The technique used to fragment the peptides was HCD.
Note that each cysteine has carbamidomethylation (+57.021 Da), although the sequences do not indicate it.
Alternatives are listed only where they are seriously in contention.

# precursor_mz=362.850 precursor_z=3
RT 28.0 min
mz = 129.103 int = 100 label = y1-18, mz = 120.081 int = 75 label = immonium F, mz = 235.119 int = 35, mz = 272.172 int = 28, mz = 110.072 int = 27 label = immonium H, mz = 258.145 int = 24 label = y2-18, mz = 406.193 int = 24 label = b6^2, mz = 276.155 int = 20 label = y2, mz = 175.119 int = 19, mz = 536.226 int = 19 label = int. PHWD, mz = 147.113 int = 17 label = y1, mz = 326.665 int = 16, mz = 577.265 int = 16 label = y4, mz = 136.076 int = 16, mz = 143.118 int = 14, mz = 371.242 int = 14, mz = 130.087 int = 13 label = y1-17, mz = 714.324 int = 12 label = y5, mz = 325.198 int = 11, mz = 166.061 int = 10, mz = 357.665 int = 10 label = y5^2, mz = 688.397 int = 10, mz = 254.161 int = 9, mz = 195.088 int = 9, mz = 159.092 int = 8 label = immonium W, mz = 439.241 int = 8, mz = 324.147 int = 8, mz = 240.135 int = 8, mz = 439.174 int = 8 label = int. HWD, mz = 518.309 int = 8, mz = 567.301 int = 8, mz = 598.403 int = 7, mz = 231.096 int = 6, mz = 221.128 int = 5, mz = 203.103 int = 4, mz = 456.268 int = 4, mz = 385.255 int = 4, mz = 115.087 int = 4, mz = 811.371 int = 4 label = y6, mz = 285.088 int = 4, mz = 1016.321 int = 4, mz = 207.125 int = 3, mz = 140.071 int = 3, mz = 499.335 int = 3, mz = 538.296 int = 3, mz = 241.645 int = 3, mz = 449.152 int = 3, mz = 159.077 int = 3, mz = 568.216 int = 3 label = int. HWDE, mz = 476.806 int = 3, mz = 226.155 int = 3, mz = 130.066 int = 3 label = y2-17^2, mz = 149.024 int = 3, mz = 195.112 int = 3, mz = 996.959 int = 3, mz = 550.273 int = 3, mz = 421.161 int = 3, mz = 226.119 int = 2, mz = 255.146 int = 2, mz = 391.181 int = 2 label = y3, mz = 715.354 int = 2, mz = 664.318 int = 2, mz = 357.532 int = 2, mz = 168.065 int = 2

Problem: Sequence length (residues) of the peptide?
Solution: 8 residues long.

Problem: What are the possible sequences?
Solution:
- FKPHWDEK | 0.99

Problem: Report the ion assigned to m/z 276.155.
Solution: m/z 276.155: y2, the last 2 residues (EK), charge 1+.

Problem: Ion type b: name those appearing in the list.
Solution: b6.

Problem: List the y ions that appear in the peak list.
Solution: y1, y2, y3, y4, y5 and y6.

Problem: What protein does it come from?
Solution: Serpin H1 (SERPINH1, P50454), residues 206 to 213.